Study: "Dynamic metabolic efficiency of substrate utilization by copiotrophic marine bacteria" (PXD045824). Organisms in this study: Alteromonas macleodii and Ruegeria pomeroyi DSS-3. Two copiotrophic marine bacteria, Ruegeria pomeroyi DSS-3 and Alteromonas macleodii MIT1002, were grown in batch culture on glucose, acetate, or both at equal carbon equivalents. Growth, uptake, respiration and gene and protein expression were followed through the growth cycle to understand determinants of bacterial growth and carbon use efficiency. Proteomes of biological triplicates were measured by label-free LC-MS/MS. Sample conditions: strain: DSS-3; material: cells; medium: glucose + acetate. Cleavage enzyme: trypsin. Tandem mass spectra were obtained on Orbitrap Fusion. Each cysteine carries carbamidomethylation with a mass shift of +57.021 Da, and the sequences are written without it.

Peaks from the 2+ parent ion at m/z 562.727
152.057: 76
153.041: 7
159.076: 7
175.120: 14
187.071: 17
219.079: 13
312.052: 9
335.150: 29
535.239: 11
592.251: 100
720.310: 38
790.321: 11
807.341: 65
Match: ADMSQGAECR
Est. probability: 99%
Formula: C41H69N15O18S2 | Theoretical neutral mass: 1123.4386 Da | Intensity explained: 74% | Bond coverage: 6 of 9 | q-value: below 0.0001 | Source protein: D-beta-hydroxybutyrate dehydrogenase (bdh-1, Q5LRR0) | Protein positions: 63-72 | Species: Ruegeria pomeroyi
Peak assignments:
- 175.120: y1
- 335.150: y2
- 592.251: y5
- 720.310: y6
- 807.341: y7
- 187.071: b2
- 790.321: y7-NH3
- 159.076: a2
- 219.079: internal MS